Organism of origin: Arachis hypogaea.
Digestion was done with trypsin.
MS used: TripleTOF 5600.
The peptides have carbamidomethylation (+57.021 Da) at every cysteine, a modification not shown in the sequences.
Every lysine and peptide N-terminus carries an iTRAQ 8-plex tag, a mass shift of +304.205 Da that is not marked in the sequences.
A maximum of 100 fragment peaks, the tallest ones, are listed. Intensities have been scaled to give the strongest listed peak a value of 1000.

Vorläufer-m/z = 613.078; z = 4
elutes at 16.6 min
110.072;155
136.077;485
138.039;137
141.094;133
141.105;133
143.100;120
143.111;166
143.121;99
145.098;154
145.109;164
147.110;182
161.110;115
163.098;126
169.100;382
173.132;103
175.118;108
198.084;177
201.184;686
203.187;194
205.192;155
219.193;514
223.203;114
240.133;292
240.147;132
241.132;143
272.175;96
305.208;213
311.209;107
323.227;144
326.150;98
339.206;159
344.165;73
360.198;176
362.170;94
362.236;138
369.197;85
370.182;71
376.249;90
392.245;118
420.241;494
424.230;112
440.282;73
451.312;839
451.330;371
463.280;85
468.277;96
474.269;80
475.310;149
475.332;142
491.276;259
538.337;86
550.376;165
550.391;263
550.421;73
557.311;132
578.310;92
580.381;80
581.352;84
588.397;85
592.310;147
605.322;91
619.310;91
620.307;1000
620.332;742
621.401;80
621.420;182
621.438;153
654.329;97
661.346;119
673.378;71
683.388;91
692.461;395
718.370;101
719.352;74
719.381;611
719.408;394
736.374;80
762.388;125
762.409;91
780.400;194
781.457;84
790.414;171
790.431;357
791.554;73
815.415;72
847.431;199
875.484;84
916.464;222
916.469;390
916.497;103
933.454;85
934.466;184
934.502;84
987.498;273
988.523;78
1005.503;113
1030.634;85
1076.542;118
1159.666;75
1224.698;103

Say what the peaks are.
451.31 = y1, 550.39 = y2, 621.42 = y3, 311.21 = y3(2+), 692.46 = y4, 1030.63 = y8, 420.24 = b1, 491.28 = b2, 620.31 = b3, 719.38 = b4, 790.43 = b5, 847.43 = b6, 934.47 = b7, 1005.50 = b8, 1076.54 = b9, 916.47 = b7-18, 987.50 = b8-18, 392.25 = a1, 463.28 = a2, 592.31 = a3, 240.13 = int. APA, 305.21 = whole tag

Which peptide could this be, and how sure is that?
#1 DAEVAGSAAAGSGAPAAVAAVK (0.99)